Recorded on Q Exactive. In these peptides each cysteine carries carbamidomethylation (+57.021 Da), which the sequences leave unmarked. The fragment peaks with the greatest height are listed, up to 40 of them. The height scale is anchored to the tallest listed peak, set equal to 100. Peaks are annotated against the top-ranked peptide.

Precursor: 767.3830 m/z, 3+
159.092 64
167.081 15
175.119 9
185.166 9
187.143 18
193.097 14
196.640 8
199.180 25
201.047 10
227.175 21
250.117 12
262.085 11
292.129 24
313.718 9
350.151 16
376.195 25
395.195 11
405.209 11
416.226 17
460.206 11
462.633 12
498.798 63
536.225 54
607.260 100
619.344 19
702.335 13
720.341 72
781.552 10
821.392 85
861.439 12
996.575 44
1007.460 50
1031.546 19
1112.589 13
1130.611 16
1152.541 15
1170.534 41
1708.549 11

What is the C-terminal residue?
It is arginine (R).

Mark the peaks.
y1	175.119
y4	376.195
y5	536.225
y6	607.260
y7	720.341
y8	821.392
y9	1007.460
y10	1170.534
b2	227.175
b5	619.344
b9	1031.546
b10	1130.611
y7-H2O	702.335
b10-H2O	1112.589
a2	199.180
int(YQ)	292.129
int(YW)	350.151
int(LYQ)	405.209
imm W	159.092

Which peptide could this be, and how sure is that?
ILYQTPDSLVYWTIACGGSR 99%

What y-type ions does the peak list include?
y1, y4, y5, y6, y7, y8, y9 and y10.

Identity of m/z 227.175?
The m/z 227.175 peak is b2, meaning the first 2 residues (IL), charge 1+.